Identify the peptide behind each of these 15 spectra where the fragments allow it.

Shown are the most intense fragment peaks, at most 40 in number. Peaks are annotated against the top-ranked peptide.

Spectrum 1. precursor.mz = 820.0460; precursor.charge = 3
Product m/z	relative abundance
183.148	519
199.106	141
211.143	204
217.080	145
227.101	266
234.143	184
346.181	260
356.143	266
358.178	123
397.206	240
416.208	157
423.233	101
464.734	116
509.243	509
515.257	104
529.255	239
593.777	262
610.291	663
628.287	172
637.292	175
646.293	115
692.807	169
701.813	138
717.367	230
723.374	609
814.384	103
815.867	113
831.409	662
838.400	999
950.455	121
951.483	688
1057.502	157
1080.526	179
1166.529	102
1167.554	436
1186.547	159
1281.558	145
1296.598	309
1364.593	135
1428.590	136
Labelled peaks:
b3++: 199.106
int ES: 217.080
int PE: 227.101
y3: 346.181
int PEE: 356.143
b3: 397.206
y4: 509.243
y5: 610.291
y6: 723.374
y7: 838.400
y8: 951.483
y9: 1080.526
y10: 1167.554
y11: 1296.598
First choice: K[Glutaryl]PGMFFNPEESELDLTYGNR (confidence 0.90)
Precursor mass error: +0.1 ppm | Bond coverage: 10 of 19 | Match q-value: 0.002 | Measured neutral mass: 2457.116 Da

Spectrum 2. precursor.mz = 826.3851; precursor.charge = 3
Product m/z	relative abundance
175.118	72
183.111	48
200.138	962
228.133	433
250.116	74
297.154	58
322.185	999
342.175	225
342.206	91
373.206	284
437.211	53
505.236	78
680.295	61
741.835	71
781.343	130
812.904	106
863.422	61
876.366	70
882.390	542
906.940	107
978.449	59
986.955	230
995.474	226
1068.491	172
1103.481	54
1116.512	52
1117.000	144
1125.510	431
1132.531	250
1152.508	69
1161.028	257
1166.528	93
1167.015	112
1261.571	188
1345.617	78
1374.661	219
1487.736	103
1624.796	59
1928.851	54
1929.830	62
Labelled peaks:
y1: 175.118
a2: 200.138
b2: 228.133
y2: 322.185
b3: 342.175
y3: 437.211
b4: 505.236
y5: 680.295
b12++: 741.835
y6: 781.343
y13++: 812.904
y14++: 863.422
y7: 882.390
y15++: 906.940
y8-NH3: 978.449
y16++: 986.955
y8: 995.474
y17++: 1068.491
b9: 1103.481
y18-H2O++: 1116.512
y18-NH3++: 1117.000
y18++: 1125.510
y9: 1132.531
y19-NH3++: 1152.508
y19++: 1161.028
y10: 1261.571
b11: 1345.617
y11: 1374.661
y12: 1487.736
y13: 1624.796
First choice: [Carbamidomethyl]-VANYC[Carbamidomethyl]STHLLEHITTNEDFR (confidence 0.85)
Precursor mass error: -4.3 ppm | Bond coverage: 18 of 19 | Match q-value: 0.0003 | Measured neutral mass: 2476.133 Da

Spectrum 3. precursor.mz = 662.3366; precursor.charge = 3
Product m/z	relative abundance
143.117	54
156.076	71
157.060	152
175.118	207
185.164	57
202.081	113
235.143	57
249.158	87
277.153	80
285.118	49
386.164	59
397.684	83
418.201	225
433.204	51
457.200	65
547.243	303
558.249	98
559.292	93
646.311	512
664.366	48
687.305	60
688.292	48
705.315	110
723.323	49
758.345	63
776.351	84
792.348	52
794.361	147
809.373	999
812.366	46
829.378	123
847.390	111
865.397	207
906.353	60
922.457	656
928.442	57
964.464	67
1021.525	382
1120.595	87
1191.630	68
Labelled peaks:
y1: 175.118
b2: 202.081
int LY-CO: 249.158
int LY: 277.153
b3-H2O: 285.118
b4-H2O: 386.164
y3: 418.201
b5-H2O: 457.200
y4: 547.243
b6-H2O: 558.249
y5: 646.311
b7-H2O: 705.315
b7: 723.323
b8-H2O: 776.351
y6-NH3: 792.348
b8: 794.361
y6: 809.373
b9-H2O: 847.390
b9: 865.397
y7: 922.457
b10: 964.464
y8: 1021.525
y9: 1120.595
y10: 1191.630
First choice: [Carbamidomethyl]-GSTTATFAAVVLYVENER (confidence 0.40)
Measured neutral mass: 1983.988 Da

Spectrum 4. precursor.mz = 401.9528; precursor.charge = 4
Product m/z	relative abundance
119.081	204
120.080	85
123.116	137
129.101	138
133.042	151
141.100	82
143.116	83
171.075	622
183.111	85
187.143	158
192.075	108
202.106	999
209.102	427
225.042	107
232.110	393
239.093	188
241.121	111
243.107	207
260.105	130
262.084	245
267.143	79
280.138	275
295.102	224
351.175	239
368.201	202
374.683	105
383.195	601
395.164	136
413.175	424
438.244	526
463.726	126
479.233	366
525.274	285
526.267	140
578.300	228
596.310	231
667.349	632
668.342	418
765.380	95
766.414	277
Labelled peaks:
y1-H2O: 129.101
imm C(cam): 133.042
b2: 209.102
b3: 280.138
b4: 351.175
y3: 438.244
y8++: 463.726
b5: 479.233
y4: 525.274
b6: 578.300
y5: 596.310
y6: 667.349
y7: 766.414
First choice: AHAAQVTC[Carbamidomethyl]VAASPH[Carbamidomethyl]K (confidence 0.70)
Measured neutral mass: 1603.782 Da

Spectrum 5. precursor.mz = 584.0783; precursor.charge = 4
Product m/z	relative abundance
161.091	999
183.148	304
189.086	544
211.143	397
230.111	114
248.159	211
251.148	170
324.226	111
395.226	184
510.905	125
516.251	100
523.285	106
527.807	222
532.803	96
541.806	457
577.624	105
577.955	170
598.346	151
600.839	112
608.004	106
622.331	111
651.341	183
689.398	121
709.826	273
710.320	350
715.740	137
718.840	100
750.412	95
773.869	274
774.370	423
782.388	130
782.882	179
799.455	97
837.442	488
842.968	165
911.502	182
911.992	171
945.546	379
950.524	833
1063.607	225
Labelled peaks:
a2: 161.091
int PL-CO: 183.148
b2: 189.086
int PL: 211.143
y2: 248.159
int LH: 251.148
int PLL: 324.226
y3: 395.226
y4: 523.285
y10++: 600.839
y16+++: 608.004
y5: 651.341
y19+++: 715.740
y6: 750.412
y14++: 799.455
y7: 837.442
y15++: 842.968
y16++: 911.502
y8: 950.524
y9: 1063.607
First choice: TSPLLHSLVGQHILSVQQFTK (confidence 0.99)
Precursor mass error: -2.7 ppm | Bond coverage: 13 of 20 | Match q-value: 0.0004 | Measured neutral mass: 2332.284 Da | Peptide ends: one end was not made by the enzyme

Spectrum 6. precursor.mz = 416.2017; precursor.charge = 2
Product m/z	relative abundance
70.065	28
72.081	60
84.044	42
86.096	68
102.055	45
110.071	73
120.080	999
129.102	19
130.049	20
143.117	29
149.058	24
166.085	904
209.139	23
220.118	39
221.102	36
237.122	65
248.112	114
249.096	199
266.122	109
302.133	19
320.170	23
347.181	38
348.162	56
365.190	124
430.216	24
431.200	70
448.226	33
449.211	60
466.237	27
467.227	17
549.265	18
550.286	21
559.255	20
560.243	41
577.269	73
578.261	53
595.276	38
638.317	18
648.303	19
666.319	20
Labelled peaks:
imm V: 72.081
imm E-H2O: 84.044
imm E: 102.055
imm H: 110.071
imm F: 120.080
y1: 166.085
y2: 237.122
b2-H2O: 248.112
b2-NH3: 249.096
b2: 266.122
int TEA: 302.133
b3-H2O: 347.181
b3-NH3: 348.162
b3: 365.190
b4-H2O: 448.226
b4-NH3: 449.211
b4: 466.237
b5-H2O: 577.269
b5: 595.276
a6: 638.317
b6-H2O: 648.303
b6: 666.319
First choice: QHVTEAF (confidence 0.98)
Precursor mass error: -4.1 ppm | Bond coverage: 5 of 6 | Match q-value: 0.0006 | Measured neutral mass: 830.389 Da | Peptide ends: one end was not made by the enzyme

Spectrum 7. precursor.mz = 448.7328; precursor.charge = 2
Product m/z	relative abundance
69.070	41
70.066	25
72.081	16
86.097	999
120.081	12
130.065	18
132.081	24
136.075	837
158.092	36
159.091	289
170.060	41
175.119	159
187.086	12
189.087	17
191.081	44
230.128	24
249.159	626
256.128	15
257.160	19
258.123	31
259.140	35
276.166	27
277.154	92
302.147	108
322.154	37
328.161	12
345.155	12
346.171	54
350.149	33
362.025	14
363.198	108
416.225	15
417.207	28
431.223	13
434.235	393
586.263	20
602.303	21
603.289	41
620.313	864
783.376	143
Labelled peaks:
imm L/I: 86.097
imm Y: 136.075
y1-NH3: 158.092
imm W: 159.091
y1: 175.119
int ST: 189.087
int WA-CO: 230.128
a2: 249.159
int WA: 258.123
b2-H2O: 259.140
y2: 276.166
b2: 277.154
y5-NH3++: 302.147
int YW-CO: 322.154
int WAS: 345.155
y3-NH3: 346.171
int YW: 350.149
y3: 363.198
y4-H2O: 416.225
y4-NH3: 417.207
y4: 434.235
y5-H2O: 602.303
b5-H2O: 603.289
y5: 620.313
y6: 783.376
First choice: IYWASTR (confidence 0.99)
Precursor mass error: -4.6 ppm | Bond coverage: 6 of 6 | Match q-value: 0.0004 | Measured neutral mass: 895.451 Da | Peptide ends: one end was not made by the enzyme

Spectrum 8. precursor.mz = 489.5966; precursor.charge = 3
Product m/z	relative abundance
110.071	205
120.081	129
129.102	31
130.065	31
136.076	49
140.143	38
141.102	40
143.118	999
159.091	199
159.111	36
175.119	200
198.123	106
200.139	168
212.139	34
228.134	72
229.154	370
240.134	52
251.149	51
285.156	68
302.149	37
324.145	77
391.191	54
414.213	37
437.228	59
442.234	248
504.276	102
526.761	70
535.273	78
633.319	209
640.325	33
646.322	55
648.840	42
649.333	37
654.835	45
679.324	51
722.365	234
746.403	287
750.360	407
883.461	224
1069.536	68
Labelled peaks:
imm H: 110.071
a1: 143.118
imm W: 159.091
y1: 175.119
int NL-CO: 200.139
int NL: 228.134
int HL: 251.149
b2: 285.156
int WH: 324.145
y3: 391.191
int NLW: 414.213
int LWH: 437.228
y7++: 442.234
y4: 504.276
y8-NH3++: 526.761
y8++: 535.273
y5: 633.319
y10-NH3++: 640.325
y10++: 648.840
y6: 746.403
y7: 883.461
y8: 1069.536
First choice: [Carbamidomethyl]-INLWHLEITDR (confidence 0.85)
Precursor mass error: +0.1 ppm | Bond coverage: 9 of 10 | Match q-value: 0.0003 | Measured neutral mass: 1465.768 Da

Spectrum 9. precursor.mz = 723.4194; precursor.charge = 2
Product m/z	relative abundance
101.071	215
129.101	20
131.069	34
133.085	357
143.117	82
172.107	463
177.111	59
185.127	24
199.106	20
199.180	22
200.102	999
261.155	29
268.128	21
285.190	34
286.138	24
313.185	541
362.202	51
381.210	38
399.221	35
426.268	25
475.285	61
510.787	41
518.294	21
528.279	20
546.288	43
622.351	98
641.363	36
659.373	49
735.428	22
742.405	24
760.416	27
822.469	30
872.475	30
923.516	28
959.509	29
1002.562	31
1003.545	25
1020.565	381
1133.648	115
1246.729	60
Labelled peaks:
a1: 101.071
y1-H2O: 129.101
a2: 172.107
int AI: 185.127
int PT: 199.106
b2: 200.102
y2: 261.155
int PTS-H2O: 268.128
a3: 285.190
int PTS: 286.138
b3: 313.185
y3: 362.202
int LPTS: 399.221
b4: 426.268
y4: 475.285
y9++: 510.787
int PTSIF: 546.288
y5: 622.351
int PTSIFL: 659.373
y6: 735.428
y7: 822.469
y8: 923.516
y9-H2O: 1002.562
y9-NH3: 1003.545
y9: 1020.565
y10: 1133.648
y11: 1246.729
First choice: [Carbamidomethyl]-AAILPTSIFLTNK (confidence 0.70)
Measured neutral mass: 1444.824 Da

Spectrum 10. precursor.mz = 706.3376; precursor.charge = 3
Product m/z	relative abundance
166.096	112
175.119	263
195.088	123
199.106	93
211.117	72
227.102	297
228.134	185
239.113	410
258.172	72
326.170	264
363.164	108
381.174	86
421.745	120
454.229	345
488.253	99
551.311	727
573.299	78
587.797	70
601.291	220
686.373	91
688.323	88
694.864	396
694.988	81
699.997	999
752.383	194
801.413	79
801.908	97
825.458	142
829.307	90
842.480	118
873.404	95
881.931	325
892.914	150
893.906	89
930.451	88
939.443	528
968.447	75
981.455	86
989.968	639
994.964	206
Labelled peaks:
y1: 175.119
int PT: 199.106
a2: 211.117
b2: 239.113
y4++: 258.172
y7++: 421.745
y10++: 587.797
y12++: 694.864
precursor-H2O+++: 699.997
y13++: 752.383
y14++: 801.908
y7-NH3: 825.458
b7: 829.307
y7: 842.480
y15-NH3++: 873.404
y15++: 881.931
y16-H2O++: 930.451
y16++: 939.443
y17-NH3++: 981.455
y17++: 989.968
First choice: HTDC[Carbamidomethyl]VDTITC[Carbamidomethyl]APTEAIRR picked at isotope +1 (confidence 0.99)
Bond coverage: 11 of 17 | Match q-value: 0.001 | Measured neutral mass: 2115.991 Da (M+1 peak)

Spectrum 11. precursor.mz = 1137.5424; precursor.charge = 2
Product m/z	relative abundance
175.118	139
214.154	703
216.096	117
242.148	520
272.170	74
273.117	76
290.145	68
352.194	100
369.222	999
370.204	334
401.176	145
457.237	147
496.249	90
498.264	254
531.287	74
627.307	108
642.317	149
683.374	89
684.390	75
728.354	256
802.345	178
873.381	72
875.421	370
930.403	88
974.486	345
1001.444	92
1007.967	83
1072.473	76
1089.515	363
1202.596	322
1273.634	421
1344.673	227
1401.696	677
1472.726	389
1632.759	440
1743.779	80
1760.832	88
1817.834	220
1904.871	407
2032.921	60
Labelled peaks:
y1: 175.118
a2: 214.154
int QS: 216.096
b2: 242.148
y2: 272.170
int QSG: 273.117
b3-H2O: 352.194
y3: 369.222
b3: 370.204
int QSGQ: 401.176
b4: 457.237
b5-H2O: 496.249
y4: 498.264
y5: 627.307
b6: 642.317
y6: 728.354
b7: 802.345
b8: 873.381
y7: 875.421
b9: 930.403
y8: 974.486
b10: 1001.444
y19-H2O++: 1007.967
b11: 1072.473
y9: 1089.515
y10: 1202.596
y11: 1273.634
y12: 1344.673
y13: 1401.696
y14: 1472.726
y15: 1632.759
y16-NH3: 1743.779
y16: 1760.832
y17: 1817.834
y18: 1904.871
y19: 2032.921
First choice: [Carbamidomethyl]-ALQSGQC[Carbamidomethyl]AGAALDVFTEEPPR (confidence 0.70)
Measured neutral mass: 2273.070 Da

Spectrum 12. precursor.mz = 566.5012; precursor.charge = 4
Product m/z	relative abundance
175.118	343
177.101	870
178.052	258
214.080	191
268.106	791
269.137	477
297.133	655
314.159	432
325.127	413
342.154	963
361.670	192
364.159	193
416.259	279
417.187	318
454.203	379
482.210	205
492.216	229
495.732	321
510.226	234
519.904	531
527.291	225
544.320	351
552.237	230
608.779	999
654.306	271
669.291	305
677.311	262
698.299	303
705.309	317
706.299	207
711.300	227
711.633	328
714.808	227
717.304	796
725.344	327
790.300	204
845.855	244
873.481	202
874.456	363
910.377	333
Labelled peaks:
y1: 175.118
y3: 416.259
y4-NH3: 527.291
y4: 544.320
y13++: 845.855
y7: 874.456
y14++: 910.377
First choice: IGSSVEFDWC[Carbamidomethyl]AVGC[Carbamidomethyl]IQQLR with a calcium ion in place of two protons (+37.947 Da) (unlocalised) (confidence 0.40)
Measured neutral mass: 2261.976 Da

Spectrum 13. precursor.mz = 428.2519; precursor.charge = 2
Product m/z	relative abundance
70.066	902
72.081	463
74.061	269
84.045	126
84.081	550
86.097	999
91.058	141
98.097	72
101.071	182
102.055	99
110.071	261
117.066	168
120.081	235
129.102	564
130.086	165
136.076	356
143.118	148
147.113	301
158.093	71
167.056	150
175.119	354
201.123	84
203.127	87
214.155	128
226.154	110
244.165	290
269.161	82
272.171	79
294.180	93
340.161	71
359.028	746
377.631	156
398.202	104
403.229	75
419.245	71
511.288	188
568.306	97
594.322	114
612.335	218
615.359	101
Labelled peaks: none made
First choice: unknown
Measured neutral mass: 854.489 Da

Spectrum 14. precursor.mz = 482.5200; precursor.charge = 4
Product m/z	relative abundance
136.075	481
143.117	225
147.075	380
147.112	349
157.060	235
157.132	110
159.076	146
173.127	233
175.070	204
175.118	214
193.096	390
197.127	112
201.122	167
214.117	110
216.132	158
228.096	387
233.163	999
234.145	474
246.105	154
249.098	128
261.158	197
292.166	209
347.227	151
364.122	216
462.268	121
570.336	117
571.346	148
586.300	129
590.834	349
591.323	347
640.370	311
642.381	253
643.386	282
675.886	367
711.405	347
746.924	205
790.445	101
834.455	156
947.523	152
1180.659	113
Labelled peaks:
int SS-CO: 147.075
y1: 147.112
int SS-H2O: 157.060
int SA: 159.076
int LS-CO: 173.127
int SS: 175.070
int PV: 197.127
int LS: 201.122
int AAA: 214.117
y2-H2O: 216.132
int SSA-H2O: 228.096
a2: 233.163
y2: 234.145
int SSA: 246.105
b2: 261.158
y3: 347.227
y10++: 590.834
y11++: 640.370
y12++: 675.886
y13++: 711.405
y14++: 746.924
y15++: 790.445
y8-H2O: 947.523
y10: 1180.659
First choice: FLSSAAAVSKEH[Carbamidomethyl]PVVISK (confidence 0.55); or FLSSAAAVSKE[Carbamidomethyl]HPVVISK (confidence 0.15)
Measured neutral mass: 1926.051 Da

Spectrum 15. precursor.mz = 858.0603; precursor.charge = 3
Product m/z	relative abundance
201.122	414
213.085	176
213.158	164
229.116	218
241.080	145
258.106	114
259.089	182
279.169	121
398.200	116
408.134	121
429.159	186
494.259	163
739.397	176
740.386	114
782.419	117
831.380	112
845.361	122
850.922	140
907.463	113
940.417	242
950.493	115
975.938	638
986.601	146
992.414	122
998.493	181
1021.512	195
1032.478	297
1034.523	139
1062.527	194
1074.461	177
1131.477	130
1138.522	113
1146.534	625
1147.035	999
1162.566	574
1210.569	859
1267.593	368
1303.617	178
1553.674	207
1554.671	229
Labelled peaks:
b2-NH3: 241.080
b2: 258.106
y6: 782.419
b7-H2O: 845.361
b8: 992.414
y8: 998.493
y10: 1210.569
First choice: QEEFESIEE[Carbamidomethyl]ALPDTDVLYMTR (confidence 0.20); or QEEFESIEEALPD[Carbamidomethyl]TDVLYMTR (confidence 0.10)
Measured neutral mass: 2571.159 Da

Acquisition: Species: Homo sapiens. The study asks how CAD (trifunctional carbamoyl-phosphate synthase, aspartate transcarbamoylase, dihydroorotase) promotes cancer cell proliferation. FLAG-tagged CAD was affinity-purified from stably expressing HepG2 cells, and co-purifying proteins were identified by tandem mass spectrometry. Sample conditions: strain: HepG2; material: cell lysate; genotype: stable expression of FLAG-tagged CAD; treatment: pull-down with bait FLAG-CAD; extract: anti-FLAG M2 affinity purification, on-bead tryptic digest. Digested with trypsin. The peptide ions were fragmented by HCD; the mass spectrometer was Q Exactive.